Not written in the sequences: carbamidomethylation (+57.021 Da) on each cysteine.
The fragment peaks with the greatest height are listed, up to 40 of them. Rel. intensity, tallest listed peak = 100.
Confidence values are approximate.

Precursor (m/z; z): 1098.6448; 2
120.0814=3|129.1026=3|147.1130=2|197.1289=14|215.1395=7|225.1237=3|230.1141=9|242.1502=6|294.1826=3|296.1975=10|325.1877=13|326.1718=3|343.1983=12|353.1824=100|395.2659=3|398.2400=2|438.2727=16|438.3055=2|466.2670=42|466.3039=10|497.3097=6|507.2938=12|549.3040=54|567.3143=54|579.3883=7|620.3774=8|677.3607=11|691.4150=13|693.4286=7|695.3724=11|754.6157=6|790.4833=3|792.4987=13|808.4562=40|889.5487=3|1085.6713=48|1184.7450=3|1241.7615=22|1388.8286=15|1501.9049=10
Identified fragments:
- imm F, 120.08
- y1-H2O, 129.10
- y1, 147.11
- a2, 197.13
- internal IT, 215.14
- b2, 225.12
- internal TQ, 230.11
- internal IQ, 242.15
- y2, 294.18
- internal VPV, 296.20
- a3, 325.19
- internal QIT, 343.20
- b3, 353.18
- internal VPVV, 395.27
- internal VALN, 398.24
- a4, 438.27
- b4, 466.27
- internal PVVVA, 466.30
- y4, 507.29
- b5-H2O, 549.30
- b5, 567.31
- internal PVVVAL, 579.39
- y5, 620.38
- b6-H2O, 677.36
- y6, 691.42
- b6, 695.37
- y7, 790.48
- b7, 808.46
- y8, 889.55
- y10, 1085.67
- y11, 1184.75
- y12, 1241.76
- y13, 1388.83
- y14, 1501.90
Possible identities:
#1 [-17.0265]-QIQITQLFGVPVVVALNVFK	0.99
Error: +1.5 ppm | Matched intensity: 94% | Bonds covered: 16 of 19 | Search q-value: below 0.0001 | Protein's organism: Homo sapiens

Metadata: Sample conditions: material: SDS-PAGE gel band of immunoprecipitate; treatment: immunoprecipitation with monoclonal antibody; extract: antibody pull-down, in-gel digest. The proteins had been digested by trypsin. These are HCD spectra.